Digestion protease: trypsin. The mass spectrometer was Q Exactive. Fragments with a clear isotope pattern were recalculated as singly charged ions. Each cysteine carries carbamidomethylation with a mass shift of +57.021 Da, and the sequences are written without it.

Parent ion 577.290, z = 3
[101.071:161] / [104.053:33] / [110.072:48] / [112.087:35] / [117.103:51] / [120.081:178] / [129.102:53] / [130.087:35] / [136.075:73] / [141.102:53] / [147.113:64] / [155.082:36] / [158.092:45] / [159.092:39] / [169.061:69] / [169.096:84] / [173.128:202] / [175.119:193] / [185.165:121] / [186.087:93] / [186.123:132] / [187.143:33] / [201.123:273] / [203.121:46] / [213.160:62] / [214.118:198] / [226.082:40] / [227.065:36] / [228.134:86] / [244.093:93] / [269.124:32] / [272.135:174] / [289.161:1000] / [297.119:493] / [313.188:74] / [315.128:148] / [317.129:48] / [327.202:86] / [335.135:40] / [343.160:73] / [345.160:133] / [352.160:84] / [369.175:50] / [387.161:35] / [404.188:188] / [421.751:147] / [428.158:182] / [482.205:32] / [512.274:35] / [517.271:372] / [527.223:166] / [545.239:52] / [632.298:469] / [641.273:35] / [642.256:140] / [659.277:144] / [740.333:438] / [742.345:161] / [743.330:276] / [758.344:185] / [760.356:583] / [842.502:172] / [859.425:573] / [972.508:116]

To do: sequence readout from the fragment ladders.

Charge 3+ and m/z 577.290 put the neutral mass of the precursor at 1728.848 Da.

y-ion series, C-terminus onward, starting at 19.018 (water plus a proton):
y1 175.119: +156.101 = R
y2 289.161: +114.042 = N
y3 404.188: +115.027 = D
y4 517.271: +113.083 = L/I
y5 632.298: +115.027 = D
y6 760.356: +128.058 = Q
y7 859.425: +99.069 = V
y8 972.508: +113.083 = L/I
Gap between the last y ion and the whole peptide (MH+): 757.35 = a gap (residues unknown)

b ions: N-terminus first, starting mass one proton (1.007):
b ion 315.128: +314.121 = perhaps Q + W (order unknown)
b ion 545.239: +230.111 = perhaps M + V (order unknown)
b ion 659.277: +114.038 = N
b ion 758.344: +99.067 = V

Putting the steps together: [314.121][230.111]NVLVQDLDNR. This is not a full sequence. Read L as L or I.

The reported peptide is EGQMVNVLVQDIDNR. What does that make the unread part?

314.121 Da is EGQ, whose residues add up to 314.123.
230.111 Da is MV, whose residues add up to 230.109.
Calculated mass 1728.846 Da; observed 1728.848 Da.

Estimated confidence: confident
Interpreted peaks: {"immonium Q": 101.071, "immonium M": 104.053, "immonium R-NH3": 112.087, "y_1-NH3": 158.092, "b_2-H2O": 169.061, "y_1": 175.119, "internal VL-CO": 185.165, "internal GQ": 186.087, "internal VN-CO": 186.123, "internal VL": 213.160, "internal VN": 214.118, "internal VQ": 228.134, "internal QD": 244.093, "y_2-NH3": 272.135, "y_2": 289.161, "b_3-H2O": 297.119, "internal VNV": 313.188, "b_3": 315.128, "internal GQM": 317.129, "internal NVL": 327.202, "internal VQD": 343.160, "internal MVN": 345.160, "y_3-NH3": 387.161, "y_3": 404.188, "b_4-H2O": 428.158, "y_4": 517.271, "b_5-H2O": 527.223, "b_5": 545.239, "y_5": 632.298, "b_6-H2O": 641.273, "b_6-NH3": 642.256, "b_6": 659.277, "b_7-H2O": 740.333, "y_6-H2O": 742.345, "y_6-NH3": 743.330, "b_7": 758.344, "y_6": 760.356, "y_7": 859.425, "y_8": 972.508}